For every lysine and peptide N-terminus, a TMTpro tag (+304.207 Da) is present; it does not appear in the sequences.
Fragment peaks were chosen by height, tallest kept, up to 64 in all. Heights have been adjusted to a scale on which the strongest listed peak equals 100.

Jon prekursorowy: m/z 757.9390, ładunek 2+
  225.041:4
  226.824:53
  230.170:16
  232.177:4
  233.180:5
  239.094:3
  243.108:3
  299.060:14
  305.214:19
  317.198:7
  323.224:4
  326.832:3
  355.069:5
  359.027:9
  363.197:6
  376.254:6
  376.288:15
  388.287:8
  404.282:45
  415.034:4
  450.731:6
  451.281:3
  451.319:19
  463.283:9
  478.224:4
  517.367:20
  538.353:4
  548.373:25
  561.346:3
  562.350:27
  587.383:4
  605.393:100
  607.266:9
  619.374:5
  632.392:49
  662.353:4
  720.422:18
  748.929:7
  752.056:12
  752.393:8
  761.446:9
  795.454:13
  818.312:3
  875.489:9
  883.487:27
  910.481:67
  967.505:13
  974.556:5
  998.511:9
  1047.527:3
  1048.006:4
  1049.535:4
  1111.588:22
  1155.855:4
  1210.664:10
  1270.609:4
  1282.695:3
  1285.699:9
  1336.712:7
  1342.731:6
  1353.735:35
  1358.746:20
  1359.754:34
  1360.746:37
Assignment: VLDYDGPK [confident]
Monoisotopic mass: 1513.8637 Da; Intensity explained: 51%; Backbone bonds with an ion: 7 of 7; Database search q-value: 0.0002; Protein's organism: Bdellovibrio bacteriovorus; Neutral mass: 1513.863 Da; Stretches of unproven order: none
Fragment ions:
  225.041:4 "n/a"
  226.824:53 "n/a"
  230.170:16 "n/a"
  232.177:4 "n/a"
  233.180:5 "n/a"
  239.094:3 "n/a"
  243.108:3 "n/a"
  299.060:14 "n/a"
  305.214:19 "intact tag"
  317.198:7 "n/a"
  323.224:4 "n/a"
  326.832:3 "n/a"
  355.069:5 "n/a"
  359.027:9 "n/a"
  363.197:6 "n/a"
  376.254:6 "n/a"
  376.288:15 "a1"
  388.287:8 "n/a"
  404.282:45 "b1"
  415.034:4 "n/a"
  450.731:6 "n/a"
  451.281:3 "n/a"
  451.319:19 "y1"
  463.283:9 "n/a"
  478.224:4 "n/a"
  517.367:20 "b2"
  538.353:4 "n/a"
  548.373:25 "y2"
  561.346:3 "n/a"
  562.350:27 "n/a"
  587.383:4 "y3-18"
  605.393:100 "y3"
  607.266:9 "n/a"
  619.374:5 "n/a"
  632.392:49 "b3"
  662.353:4 "n/a"
  720.422:18 "y4"
  748.929:7 "parent-18^2"
  752.056:12 "n/a"
  752.393:8 "n/a"
  761.446:9 "n/a"
  795.454:13 "b4"
  818.312:3 "n/a"
  875.489:9 "n/a"
  883.487:27 "y5"
  910.481:67 "b5"
  967.505:13 "b6"
  974.556:5 "n/a"
  998.511:9 "y6"
  1047.527:3 "n/a"
  1048.006:4 "n/a"
  1049.535:4 "n/a"
  1111.588:22 "y7"
  1155.855:4 "n/a"
  1210.664:10 "n/a"
  1270.609:4 "n/a"
  1282.695:3 "n/a"
  1285.699:9 "n/a"
  1336.712:7 "n/a"
  1342.731:6 "n/a"
  1353.735:35 "n/a"
  1358.746:20 "n/a"
  1359.754:34 "n/a"
  1360.746:37 "n/a"

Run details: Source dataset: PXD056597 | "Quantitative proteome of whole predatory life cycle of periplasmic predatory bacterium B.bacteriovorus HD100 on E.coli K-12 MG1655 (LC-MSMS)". In terms of species, the sample is from Bdellovibrio bacteriovorus HD100. Recorded for this sample: strain: HD100 and K-12 MG1655; material: cell pellet; genotype: wild type; medium: Ca/HEPES buffer. Proteolysis: trypsin. Data acquired on Orbitrap Fusion Lumos.